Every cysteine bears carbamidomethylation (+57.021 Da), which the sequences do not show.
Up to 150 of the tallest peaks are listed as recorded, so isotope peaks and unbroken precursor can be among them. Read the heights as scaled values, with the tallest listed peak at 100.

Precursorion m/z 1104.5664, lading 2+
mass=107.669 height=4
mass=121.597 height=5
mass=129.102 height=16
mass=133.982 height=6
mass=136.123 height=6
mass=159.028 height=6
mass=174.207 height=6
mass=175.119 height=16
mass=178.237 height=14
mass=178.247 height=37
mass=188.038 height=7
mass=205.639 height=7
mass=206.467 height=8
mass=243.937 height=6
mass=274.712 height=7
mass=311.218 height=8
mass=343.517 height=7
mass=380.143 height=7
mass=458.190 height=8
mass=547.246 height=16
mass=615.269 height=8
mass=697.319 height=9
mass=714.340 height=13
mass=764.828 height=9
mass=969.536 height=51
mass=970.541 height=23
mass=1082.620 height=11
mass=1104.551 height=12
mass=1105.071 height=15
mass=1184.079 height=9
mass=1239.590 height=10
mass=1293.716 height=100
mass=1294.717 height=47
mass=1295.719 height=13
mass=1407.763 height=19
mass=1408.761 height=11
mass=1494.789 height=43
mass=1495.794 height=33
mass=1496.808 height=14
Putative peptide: AKDDANVSNPNLPVIIQEDR
Confidence: probable
Mods: none | Elemental formula: C93H154N28O34 | Theoretical neutral mass: 2207.1182 Da | Mass error: +0.0 ppm | Residues whose order the peaks leave open: A1-N6, P10-N11, P13-I16, Q17-D19
Fragment ions: 1293.72 -> y11, 969.54 -> y8, 1294.72 -> y11 13C, 1494.79 -> y13, 1495.79 -> y13 13C, 970.54 -> y8 13C, 1407.76 -> y12, 175.12 -> y1, 547.25 -> y4, 1496.81 -> y13 13C2, 1295.72 -> y11 13C2, 714.34 -> b7, 1408.76 -> y12 13C, 1082.62 -> y9, 1239.59 -> b12, 697.32 -> b7-NH3, 615.27 -> b6

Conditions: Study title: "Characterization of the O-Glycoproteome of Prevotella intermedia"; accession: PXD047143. The biological material was derived from Prevotella intermedia ATCC 25611 = DSM 20706. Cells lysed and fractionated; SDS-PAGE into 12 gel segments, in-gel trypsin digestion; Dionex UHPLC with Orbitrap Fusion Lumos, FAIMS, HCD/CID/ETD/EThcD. Experimental condition: strain: ATCC 25611. Cleaved with trypsin. Instrument and fragmentation method: Orbitrap Fusion Lumos, HCD.